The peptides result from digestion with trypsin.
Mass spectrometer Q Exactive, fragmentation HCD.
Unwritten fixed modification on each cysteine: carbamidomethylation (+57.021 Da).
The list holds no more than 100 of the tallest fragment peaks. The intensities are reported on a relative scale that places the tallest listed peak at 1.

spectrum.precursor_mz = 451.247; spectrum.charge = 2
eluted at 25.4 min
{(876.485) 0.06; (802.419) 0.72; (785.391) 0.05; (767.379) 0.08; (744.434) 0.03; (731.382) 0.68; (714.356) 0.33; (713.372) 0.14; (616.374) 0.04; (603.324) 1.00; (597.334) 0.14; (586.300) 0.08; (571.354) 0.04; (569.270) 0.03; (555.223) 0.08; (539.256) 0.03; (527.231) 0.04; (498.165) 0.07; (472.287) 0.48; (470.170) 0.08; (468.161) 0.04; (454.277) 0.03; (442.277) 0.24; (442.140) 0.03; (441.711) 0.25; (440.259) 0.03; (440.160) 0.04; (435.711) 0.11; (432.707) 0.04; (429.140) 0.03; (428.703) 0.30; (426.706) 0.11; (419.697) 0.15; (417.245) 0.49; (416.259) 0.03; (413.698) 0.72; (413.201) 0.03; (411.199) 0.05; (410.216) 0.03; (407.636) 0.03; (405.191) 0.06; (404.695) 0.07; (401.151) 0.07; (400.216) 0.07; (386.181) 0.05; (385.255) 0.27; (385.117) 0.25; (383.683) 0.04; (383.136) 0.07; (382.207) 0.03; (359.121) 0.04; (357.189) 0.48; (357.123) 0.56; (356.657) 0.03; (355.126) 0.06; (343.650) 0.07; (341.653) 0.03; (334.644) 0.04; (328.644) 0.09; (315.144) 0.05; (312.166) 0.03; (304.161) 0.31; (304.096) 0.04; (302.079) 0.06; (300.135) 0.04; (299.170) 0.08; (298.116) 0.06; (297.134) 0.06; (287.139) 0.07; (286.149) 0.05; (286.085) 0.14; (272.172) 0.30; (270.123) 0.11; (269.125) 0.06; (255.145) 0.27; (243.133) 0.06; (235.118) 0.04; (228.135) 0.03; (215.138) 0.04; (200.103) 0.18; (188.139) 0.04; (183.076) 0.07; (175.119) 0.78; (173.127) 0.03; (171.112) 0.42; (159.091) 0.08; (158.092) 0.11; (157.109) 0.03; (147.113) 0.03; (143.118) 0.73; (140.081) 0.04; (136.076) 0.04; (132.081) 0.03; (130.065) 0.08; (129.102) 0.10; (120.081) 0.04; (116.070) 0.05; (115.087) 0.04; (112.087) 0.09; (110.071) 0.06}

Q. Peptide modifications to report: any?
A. Negative.

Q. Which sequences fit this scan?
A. VAQWLER, 99%

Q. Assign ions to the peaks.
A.
112.087	R-NH3 immonium
143.118	a(2)
157.109	y(1)-H2O
158.092	y(1)-NH3
159.091	W immonium
171.112	b(2)
175.119	y(1)
200.103	int. AQ
215.138	int. LE-CO
243.133	int. LE
286.149	y(2)-H2O
299.170	b(3)
304.161	y(2)
315.144	int. QW
357.189	y(5)-H2O 2+
386.181	int. AQW
400.216	y(3)-NH3
417.245	y(3)
586.300	y(4)-NH3
603.324	y(4)
713.372	y(5)-H2O
714.356	y(5)-NH3
731.382	y(5)
785.391	y(6)-NH3
802.419	y(6)

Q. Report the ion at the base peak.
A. The signal at m/z 603.324 corresponds to y(4), namely the last 4 residues (WLER), charge 1+.

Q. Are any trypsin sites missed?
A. Zero missed sites.

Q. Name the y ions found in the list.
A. y1, y2, y3, y4, y5 and y6.